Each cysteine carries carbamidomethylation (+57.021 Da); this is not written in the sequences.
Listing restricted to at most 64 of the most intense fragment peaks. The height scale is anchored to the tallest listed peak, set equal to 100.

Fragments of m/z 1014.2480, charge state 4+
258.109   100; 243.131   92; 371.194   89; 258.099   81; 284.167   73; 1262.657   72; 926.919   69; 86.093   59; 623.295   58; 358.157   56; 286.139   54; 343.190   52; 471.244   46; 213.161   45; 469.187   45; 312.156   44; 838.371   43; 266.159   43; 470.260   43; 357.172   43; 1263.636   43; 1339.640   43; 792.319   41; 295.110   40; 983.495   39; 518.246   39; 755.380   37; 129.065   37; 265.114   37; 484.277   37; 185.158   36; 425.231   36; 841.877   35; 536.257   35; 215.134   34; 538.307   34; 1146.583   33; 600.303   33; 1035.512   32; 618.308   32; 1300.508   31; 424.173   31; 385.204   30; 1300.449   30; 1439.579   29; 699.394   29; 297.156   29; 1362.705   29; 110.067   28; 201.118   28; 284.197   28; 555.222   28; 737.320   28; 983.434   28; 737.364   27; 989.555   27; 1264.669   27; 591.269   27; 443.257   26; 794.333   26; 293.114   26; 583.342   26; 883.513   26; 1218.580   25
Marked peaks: b2 = 129.07 | b3 = 258.11 | y2-H2O = 266.16 | y2 = 284.17 | ILG internal = 284.20 | LDG internal = 286.14 | LED internal = 358.16 | b4 = 371.19 | VLDG internal = 385.20 | b5 = 470.26 | LEDI internal = 471.24 | y4-H2O = 518.25 | y4 = 536.26 | b6 = 583.34 | y5 = 623.30 | y6 = 737.32 | b8 = 755.38 | y14²⁺ = 792.32 | y7 = 838.37 | y18²⁺ = 983.43 | b10 = 983.50 | b11 = 1146.58 | y24²⁺ = 1339.64 | y12 = 1439.58
First choice: GAEIVLDGVEYMVLELEDILGIVGSGSCCHTNSHDHK
Est. probability: 0.90
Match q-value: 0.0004 | Protein: 10 kDa chaperonin (hspA, Q6A0R4) | Organism: Helicobacter pylori | Observed mass: 4052.963 Da

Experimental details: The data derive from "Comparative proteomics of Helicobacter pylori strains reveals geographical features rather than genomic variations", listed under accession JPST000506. The protease used was trypsin.